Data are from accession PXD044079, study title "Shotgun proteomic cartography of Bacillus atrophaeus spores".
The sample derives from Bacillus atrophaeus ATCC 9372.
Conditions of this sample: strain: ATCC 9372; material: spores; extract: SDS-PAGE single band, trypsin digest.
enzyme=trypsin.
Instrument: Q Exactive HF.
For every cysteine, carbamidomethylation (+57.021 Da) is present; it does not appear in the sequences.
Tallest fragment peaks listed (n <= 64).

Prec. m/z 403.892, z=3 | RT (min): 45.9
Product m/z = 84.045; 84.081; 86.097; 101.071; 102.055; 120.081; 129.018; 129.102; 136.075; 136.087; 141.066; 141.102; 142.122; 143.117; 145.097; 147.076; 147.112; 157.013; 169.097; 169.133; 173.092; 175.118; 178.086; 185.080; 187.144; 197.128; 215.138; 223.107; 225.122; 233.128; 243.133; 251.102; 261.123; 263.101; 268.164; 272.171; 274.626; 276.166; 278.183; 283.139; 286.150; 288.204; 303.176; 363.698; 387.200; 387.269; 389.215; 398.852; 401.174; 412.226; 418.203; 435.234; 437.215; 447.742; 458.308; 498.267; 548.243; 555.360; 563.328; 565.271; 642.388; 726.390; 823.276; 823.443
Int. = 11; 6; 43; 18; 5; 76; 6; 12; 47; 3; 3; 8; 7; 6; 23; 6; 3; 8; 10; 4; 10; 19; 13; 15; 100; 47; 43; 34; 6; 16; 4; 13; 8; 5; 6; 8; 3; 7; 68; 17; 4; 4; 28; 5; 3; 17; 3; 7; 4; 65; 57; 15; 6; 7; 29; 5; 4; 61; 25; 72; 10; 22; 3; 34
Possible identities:
1. TITAPYKYPR (confidence 99%)
Mods: none
Formula: C57H88N14O15
Calculated mass: 1208.6554 Da
Source protein: Acyl-coenzyme A synthetase (BATR1942_12515, A0ABM5LZX6)
Position in protein: 486-495
Taxon: Bacillus atrophaeus
Neutral mass: 1208.654 Da
Fragment assignments:
175.118: y1
272.171: y2
435.234: y3
563.328: y4
726.390: y5
363.698: y5++
823.443: y6
412.226: y6++
447.742: y7++
498.267: y8++
215.138: b2
418.203: y3-NH3
197.128: b2-H2O
187.144: a2
141.102: AP-CO internal
145.097: TA-CO internal
169.097: AP internal
173.092: TA internal
233.128: PY-CO internal
261.123: PY internal
389.215: PYK internal
84.081: imm. K-NH3
86.097: imm. L/I
136.075: imm. Y
Another precursor seems to contribute: YSPAVLR, 2+, precursor 403.23. Ions: b2 251.102, y2 288.204, y3 387.269, y4 458.308, y5 555.360, y6 642.388